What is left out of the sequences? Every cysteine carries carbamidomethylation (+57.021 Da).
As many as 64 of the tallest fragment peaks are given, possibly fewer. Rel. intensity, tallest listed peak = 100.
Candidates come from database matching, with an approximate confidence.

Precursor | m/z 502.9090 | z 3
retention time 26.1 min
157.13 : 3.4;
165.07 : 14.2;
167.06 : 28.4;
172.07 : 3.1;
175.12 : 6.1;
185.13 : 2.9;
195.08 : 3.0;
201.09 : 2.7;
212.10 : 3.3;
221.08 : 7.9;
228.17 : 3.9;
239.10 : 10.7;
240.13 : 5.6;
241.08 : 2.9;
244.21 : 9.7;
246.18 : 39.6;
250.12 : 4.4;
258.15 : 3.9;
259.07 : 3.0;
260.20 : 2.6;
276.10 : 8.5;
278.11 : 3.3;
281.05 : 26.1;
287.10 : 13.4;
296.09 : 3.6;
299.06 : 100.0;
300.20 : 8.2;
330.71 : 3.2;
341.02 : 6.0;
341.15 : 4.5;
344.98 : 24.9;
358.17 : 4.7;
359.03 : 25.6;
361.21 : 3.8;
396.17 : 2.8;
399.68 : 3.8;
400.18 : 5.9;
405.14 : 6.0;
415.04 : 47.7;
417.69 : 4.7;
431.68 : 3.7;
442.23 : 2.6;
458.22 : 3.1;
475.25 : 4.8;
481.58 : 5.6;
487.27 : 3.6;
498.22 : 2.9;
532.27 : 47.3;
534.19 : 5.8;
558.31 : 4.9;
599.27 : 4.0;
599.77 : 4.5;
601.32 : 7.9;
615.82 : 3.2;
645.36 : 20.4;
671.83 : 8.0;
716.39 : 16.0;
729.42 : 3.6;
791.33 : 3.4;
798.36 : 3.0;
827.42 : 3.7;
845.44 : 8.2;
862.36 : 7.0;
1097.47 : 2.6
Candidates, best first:
#1 M[Oxidation]QEEKEAIGNDVK (secure, 99%)
Calculated mass: 1505.7032 Da; Backbone bonds with an ion: 10 of 12
Explained peaks: y5 532.27, y2 246.18, y6 645.36, y7 716.39, GND internal 287.10, b2 276.10, y8 845.44, y12-NH3++ 671.83, b7 862.36, b3 405.14, IGND internal 400.18, b4 534.19, prec-CH4SO+++ 481.58, y4 475.25, b3-CH4SO 341.15, y2-H2O 228.17, y3 361.21, b7++ 431.68, y8-H2O 827.42, y9++ 487.27, b6 791.33, b2-CH4SO 212.10, y4-NH3 458.22, b2-NH3 259.07, b7-CH4SO 798.36, b6++ 396.17

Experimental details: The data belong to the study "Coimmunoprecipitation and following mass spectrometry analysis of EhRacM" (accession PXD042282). The sample was sourced from Entamoeba histolytica HM-1:IMSS. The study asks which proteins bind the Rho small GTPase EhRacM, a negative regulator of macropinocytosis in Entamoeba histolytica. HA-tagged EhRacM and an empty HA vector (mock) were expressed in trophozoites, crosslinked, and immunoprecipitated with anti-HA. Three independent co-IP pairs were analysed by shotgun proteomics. Recorded for this sample: strain: HM-1:IMSS; material: trophozoites; genotype: empty vector (pEhEx-HA mock); treatment: DSP crosslinking; medium: BIS medium; extract: anti-HA co-immunoprecipitation eluate. Protease used: trypsin. Run on Orbitrap Fusion Lumos.